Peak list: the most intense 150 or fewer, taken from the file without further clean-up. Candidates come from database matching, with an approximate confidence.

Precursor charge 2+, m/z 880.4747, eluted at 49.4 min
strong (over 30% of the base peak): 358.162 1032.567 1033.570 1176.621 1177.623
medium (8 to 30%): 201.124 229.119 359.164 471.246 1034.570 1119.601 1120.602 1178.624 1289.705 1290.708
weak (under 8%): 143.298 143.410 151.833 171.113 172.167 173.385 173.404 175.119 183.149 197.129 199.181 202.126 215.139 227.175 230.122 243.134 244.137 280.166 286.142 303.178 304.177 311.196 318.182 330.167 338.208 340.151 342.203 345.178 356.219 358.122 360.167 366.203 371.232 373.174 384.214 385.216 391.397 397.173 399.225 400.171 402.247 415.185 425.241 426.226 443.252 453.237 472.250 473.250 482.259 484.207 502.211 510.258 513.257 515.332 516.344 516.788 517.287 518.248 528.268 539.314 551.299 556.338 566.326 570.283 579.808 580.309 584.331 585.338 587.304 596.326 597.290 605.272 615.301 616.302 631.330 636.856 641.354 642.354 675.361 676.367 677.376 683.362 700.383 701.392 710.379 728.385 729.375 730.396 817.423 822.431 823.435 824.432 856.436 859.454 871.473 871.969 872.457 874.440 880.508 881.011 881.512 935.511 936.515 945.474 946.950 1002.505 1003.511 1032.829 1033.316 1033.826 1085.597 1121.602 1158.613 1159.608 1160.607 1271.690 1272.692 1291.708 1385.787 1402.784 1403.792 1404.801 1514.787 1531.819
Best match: DLELIGSPIFC[Carbamidomethyl]IVGAR (prob. 99%)
Calculated monoisotopic mass: 1758.9338 Da; Error: +0.6 ppm; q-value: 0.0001; Source protein: Proline--tRNA ligase (proS, A0A0D8FWE4); Precursor neutral mass: 1758.935 Da; Order taken from the database: D1-L2
Identified fragments:
175.119: y1
303.178: y3
402.247: y4
515.332: y5
675.361: y6
822.431: y7
935.511: y8
1032.567: y9
516.788: y9++
1119.601: y10
1176.621: y11
1289.705: y12
1402.784: y13
229.119: b2
358.162: b3
471.246: b4
584.331: b5
641.354: b6
728.385: b7
1085.597: b10
1514.787: b14
551.299: y10-H2O++
1158.613: y11-H2O
579.808: y11-H2O++
1271.690: y12-H2O
340.151: b3-H2O
453.237: b4-H2O
710.379: b7-H2O
201.124: a2
330.167: a3
443.252: a4
556.338: a5
871.473: precursor-H2O++
171.113: int. IG
199.181: int. LI-CO
215.139: int. LE-CO
227.175: int. LI
243.134: int. LE
338.208: int. LEL-H2O
356.219: int. LEL
371.232: int. LIGS
518.248: int. PIFC[Carbamidomethyl]
631.330: int. PIFC[Carbamidomethyl]I
730.396: int. PIFC[Carbamidomethyl]IV
202.126: a2 13C
230.122: b2 13C
244.137: int. LE 13C
359.164: b3 13C
360.167: b3 13C2
472.250: b4 13C
473.250: b4 13C2
517.287: y9++ 13C
580.309: y11-H2O++ 13C
585.338: b5 13C
642.354: b6 13C
676.367: y6 13C
677.376: y6 13C2
823.435: y7 13C
824.432: y7 13C2
871.969: precursor-H2O++ 13C
936.515: y8 13C
1033.570: y9 13C
1034.570: y9 13C2
1120.602: y10 13C
1121.602: y10 13C2
1159.608: y11-H2O 13C
1160.607: y11-H2O 13C2
1177.623: y11 13C
1178.624: y11 13C2
1272.692: y12-H2O 13C
1290.708: y12 13C
1291.708: y12 13C2
1403.792: y13 13C
1404.801: y13 13C2

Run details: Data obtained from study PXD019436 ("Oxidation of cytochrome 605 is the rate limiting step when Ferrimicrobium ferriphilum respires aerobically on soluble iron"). In terms of species, the sample is from Ferrimicrobium acidiphilum DSM 19497. The sample: run type: fraction series; strain: DSM 19497; material: cells; fraction: basic reverse phase fraction 04. Peptides were produced with trypsin as the protease. Spectra from Orbitrap Fusion, fragmentation method HCD.